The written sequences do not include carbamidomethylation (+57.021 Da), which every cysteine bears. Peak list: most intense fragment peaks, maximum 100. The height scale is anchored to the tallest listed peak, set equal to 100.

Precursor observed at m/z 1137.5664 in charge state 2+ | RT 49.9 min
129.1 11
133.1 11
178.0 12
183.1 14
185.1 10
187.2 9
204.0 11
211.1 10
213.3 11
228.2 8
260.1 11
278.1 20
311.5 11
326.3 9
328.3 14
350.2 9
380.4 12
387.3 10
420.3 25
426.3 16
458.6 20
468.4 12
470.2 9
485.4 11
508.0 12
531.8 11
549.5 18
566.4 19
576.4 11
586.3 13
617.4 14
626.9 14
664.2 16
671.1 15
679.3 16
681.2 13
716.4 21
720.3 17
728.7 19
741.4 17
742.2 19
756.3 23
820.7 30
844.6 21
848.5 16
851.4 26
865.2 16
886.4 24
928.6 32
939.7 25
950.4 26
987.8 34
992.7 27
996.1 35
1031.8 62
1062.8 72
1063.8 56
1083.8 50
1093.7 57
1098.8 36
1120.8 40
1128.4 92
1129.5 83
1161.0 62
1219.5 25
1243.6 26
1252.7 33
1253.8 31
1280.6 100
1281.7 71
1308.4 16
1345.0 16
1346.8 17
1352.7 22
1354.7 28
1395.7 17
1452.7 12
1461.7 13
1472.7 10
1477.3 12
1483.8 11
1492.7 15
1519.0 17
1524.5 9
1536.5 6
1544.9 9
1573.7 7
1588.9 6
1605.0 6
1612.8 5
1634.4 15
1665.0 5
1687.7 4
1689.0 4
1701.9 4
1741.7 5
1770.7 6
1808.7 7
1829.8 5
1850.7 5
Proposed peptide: IVVNCGIGDAAQNDKGLEAAMK, probability 90%
PTMs: only the fixed ones; Molecular formula: C94H160N28O33S2; Mass error: +1.7 ppm; Share of listed intensity explained: 18%; Backbone bonds with an ion: 10 of 21; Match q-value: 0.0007; Source protein: Large ribosomal subunit protein uL5c (RPL5, O04603); Protein positions: 89-110; Observed mass: 2273.118 Da; Residues the ladder does not order: I1-V2, V3-N4, G6-I7, A10-G16, M21-K22
Peak identities: 278.1 = y2, 420.3 = y4, 549.5 = y5, 1346.8 = y13, 1461.7 = y14, 1689.0 = y17, 1031.8 = y20²⁺, 213.3 = b2, 426.3 = b4, 586.3 = b5, 756.3 = b7, 928.6 = b9, 1612.8 = b16, 129.1 = y1-H2O, 260.1 = y2-H2O, 185.1 = a2, 1128.4 = precursor-H2O²⁺

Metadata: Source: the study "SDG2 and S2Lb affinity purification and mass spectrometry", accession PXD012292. Source species: Arabidopsis thaliana. Experimental condition: material: seedlings; time: 10 days old. Digestion was done with trypsin. Data acquired on Orbitrap Fusion. Fragment masses are of low resolution, good to about 0.5 m/z.